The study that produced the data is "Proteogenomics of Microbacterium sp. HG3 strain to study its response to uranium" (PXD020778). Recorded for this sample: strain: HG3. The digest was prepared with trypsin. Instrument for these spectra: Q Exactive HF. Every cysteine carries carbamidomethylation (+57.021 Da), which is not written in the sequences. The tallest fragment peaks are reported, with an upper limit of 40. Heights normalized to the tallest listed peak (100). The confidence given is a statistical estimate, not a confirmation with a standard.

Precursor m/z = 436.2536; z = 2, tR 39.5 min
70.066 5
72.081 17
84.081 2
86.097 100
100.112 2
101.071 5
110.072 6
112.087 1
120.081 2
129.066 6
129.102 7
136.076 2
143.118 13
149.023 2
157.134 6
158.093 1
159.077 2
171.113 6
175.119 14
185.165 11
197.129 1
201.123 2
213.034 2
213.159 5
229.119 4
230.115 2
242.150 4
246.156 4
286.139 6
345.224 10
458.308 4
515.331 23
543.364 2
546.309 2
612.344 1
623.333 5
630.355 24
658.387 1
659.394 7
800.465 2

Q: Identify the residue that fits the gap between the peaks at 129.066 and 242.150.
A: The peaks are 113.084 apart, matching leucine or isoleucine (L/I) with residue mass 113.084.

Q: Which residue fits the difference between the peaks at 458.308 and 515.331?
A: Observed 57.023, residue mass 57.021, matched to glycine (G).

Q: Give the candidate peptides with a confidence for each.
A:
  AGLDGIVAR (very strong)

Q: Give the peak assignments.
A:
86.097  immonium L/I
630.355  y6
515.331  y5
72.081  immonium V
175.119  y1
143.118  internal-GL-CO
185.165  internal-IV-CO
345.224  y3
171.113  internal-GL
286.139  internal-GLD
129.066  b2
213.159  internal-IV
101.071  a2
242.150  b3
246.156  y2
229.119  internal-LD
458.308  y4
800.465  y8
201.123  internal-LD-CO
612.344  y6-H2O
112.087  immonium R-NH3
158.093  y1-NH3

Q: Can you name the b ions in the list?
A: b2 and b3.

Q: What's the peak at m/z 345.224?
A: Peak at m/z 345.224, assigned y3: the last 3 residues (VAR), charge 1+.

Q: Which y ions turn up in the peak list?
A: y1, y2, y3, y4, y5, y6 and y8.

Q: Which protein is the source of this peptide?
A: Dihydroxyacetone kinase subunit L (dhaL, A0AAD3X1Z9, Microbacterium maritypicum), residues 113 to 121 (not unique: other genes encoding it, 1).